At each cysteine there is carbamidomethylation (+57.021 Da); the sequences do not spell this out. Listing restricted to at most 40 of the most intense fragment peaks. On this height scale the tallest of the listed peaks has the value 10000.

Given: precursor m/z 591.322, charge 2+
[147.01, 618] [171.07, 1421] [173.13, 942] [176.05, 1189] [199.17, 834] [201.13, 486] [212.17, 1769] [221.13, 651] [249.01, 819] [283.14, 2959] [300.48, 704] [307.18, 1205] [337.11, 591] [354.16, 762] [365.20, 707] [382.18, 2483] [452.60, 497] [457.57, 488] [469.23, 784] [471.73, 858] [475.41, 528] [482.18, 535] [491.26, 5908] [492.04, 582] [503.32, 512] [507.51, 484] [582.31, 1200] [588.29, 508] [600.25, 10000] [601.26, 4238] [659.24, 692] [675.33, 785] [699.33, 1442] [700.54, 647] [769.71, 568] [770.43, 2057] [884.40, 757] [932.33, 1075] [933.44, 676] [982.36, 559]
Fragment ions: y1 at 147.01, a2 at 173.13, b2 at 201.13, y2 at 307.18, y9^2+ at 491.26, y4 at 503.32, y5 at 600.25, y5 isotope at 601.26, y6 at 699.33, y7 at 770.43, y8 at 884.40
Best match: ISPNAVPPVCK
Assignment confidence: 99%
PTMs: only the fixed ones
Theoretical neutral mass: 1180.6274 Da
Share of listed intensity explained: 52%
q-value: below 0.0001
From protein: Translation initiation factor IF-3 (infC, D6GPX8)
Protein positions: 70-80
Protein's organism: Filifactor alocis
Neutral mass: 1180.629 Da

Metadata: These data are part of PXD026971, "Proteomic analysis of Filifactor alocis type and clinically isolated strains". The material is from Filifactor alocis. Experimental condition: material: cells; medium: fastidious anaerobe agar; time: 3 days; extract: tryptic digest (PreOmics iST). Proteolysis was carried out with trypsin. The fragmentation method was HCD, and the measurements were made on Orbitrap Fusion. Expect fragment mass errors of up to 0.5 m/z.